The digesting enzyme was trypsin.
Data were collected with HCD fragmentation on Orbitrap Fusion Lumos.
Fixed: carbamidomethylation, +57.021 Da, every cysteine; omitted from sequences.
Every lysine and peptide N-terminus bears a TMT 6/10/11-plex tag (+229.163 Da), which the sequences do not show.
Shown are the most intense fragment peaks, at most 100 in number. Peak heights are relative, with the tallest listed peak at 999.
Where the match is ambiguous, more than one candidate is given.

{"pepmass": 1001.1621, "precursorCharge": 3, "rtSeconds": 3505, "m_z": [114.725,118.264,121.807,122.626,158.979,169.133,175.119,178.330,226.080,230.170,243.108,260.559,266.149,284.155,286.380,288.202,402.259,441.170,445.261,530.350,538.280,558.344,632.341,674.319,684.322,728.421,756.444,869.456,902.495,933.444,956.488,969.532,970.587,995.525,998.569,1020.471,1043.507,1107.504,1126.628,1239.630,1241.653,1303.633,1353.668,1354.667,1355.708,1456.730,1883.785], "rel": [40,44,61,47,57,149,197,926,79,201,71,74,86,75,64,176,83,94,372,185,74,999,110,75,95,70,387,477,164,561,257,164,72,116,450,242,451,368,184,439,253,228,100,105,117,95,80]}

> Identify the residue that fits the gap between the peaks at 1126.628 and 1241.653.
Observed 115.025, residue mass 115.027, matched to aspartate (D).

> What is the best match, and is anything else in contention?
SQLPTLEQDGGTQNPVSSPGM(+15.99)SQELR
Confidence: confident

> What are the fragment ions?
175.119 → y1
230.170 → whole tag
243.108 → int(QN)
288.202 → y2
445.261 → b2
530.350 → a3
558.344 → b3
632.341 → y5
684.322 → int(PTLEQD)
756.444 → b5
933.444 → y8
998.569 → b7
1020.471 → y9
1043.507 → y10-CH4SO
1107.504 → y10
1126.628 → b8
1239.630 → y12-CH4SO
1241.653 → b9
1303.633 → y12
1353.668 → y13-CH4SO
1354.667 → y13-CH4SO isotope
1355.708 → b11
1456.730 → b12

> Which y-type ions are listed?
y1, y2, y5, y8, y9, y10 and y12.

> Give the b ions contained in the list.
b2, b3, b5, b7, b8, b9, b11 and b12.

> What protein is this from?
Transcriptional coactivator YAP1 (YAP1, P46937), residues 350 to 375.

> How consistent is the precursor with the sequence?
The calculated m/z comes out at 1001.1627, for an error of -0.6 ppm.